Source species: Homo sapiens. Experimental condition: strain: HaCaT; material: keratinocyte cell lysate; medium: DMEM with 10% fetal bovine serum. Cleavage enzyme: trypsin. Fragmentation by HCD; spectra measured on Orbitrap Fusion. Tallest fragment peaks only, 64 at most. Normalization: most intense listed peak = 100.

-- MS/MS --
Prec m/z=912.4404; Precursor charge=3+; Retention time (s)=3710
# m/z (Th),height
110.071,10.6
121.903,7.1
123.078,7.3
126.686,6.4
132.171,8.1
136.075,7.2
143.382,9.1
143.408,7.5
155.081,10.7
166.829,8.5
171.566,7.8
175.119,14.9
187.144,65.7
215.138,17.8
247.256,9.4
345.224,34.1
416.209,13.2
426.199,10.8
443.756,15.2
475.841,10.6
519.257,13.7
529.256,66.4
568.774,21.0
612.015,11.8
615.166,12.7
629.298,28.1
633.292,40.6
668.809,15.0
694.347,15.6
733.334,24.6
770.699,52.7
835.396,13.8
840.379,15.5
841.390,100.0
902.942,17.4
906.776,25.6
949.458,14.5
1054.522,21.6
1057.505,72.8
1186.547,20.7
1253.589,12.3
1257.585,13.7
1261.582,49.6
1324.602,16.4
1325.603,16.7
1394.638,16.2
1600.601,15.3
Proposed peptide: TLPNGRDALDGPAAEAEPEHSFDGLR 0.90
Modifications: none
Chemical formula: C116H179N35O42
Theoretical neutral mass: 2734.2947 Da
Mass error: +1.7 ppm
Intensity explained: 36%
Protein's organism: Homo sapiens
Peak assignments: 110.071 = immonium H | 175.119 = y(1) | 187.144 = a(2) | 215.138 = b(2) | 345.224 = y(3) | 416.209 = y(7)^2 | 529.256 = y(9)^2 | 629.298 = y(11)^2 | 694.347 = y(6) | 1057.505 = y(9) | 1186.547 = y(10) | 1257.585 = y(11)